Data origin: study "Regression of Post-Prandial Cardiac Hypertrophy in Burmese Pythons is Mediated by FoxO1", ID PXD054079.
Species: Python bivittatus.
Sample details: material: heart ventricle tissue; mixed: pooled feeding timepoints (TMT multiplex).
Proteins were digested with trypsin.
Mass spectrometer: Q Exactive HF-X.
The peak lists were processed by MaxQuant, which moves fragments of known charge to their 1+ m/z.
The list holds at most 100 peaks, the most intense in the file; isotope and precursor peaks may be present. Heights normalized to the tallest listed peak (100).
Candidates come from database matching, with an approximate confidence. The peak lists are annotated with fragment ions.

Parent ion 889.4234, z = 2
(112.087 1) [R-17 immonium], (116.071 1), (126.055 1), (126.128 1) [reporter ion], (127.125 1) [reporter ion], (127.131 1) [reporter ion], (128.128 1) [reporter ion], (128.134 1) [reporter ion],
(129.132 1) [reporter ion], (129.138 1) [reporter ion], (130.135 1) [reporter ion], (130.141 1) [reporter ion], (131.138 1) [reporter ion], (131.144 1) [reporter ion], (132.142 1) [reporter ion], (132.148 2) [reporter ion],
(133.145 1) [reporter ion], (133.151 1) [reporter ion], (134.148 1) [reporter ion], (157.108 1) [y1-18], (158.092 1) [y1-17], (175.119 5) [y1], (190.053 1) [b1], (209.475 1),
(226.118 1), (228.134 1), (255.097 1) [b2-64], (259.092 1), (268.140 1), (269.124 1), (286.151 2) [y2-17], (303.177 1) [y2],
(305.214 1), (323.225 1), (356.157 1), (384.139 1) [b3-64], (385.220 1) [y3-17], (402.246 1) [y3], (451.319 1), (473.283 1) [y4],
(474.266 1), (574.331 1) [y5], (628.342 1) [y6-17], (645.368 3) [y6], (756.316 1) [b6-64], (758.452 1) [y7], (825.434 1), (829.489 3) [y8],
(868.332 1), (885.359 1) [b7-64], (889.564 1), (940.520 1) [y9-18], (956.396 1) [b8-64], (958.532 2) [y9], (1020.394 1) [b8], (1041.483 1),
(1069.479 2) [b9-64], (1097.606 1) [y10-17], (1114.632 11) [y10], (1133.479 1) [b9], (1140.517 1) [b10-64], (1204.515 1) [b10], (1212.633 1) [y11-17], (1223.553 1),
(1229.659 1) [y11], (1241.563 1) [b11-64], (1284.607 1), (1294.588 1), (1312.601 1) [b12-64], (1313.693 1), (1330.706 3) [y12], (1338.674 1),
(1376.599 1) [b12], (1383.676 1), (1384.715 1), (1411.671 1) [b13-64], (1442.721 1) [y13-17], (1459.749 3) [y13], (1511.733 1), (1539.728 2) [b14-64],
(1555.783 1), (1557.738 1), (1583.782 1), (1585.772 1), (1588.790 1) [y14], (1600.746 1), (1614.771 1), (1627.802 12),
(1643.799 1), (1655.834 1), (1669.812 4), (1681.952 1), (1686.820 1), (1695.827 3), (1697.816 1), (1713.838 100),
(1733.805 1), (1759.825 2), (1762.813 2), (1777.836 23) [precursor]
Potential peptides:
1. [Acetyl]-M[Oxidation]EETDREAIATAVQR, very high, 99%
PTMs: acetylation on the N-terminus and oxidation on M1
Elemental formula: C71H120N22O29S
Calculated mass: 1776.8312 Da
Share of listed intensity explained: 41%
Bonds covered: 14 of 14
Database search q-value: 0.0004
Taxon: Python bivittatus
Precursor neutral mass: 1776.832 Da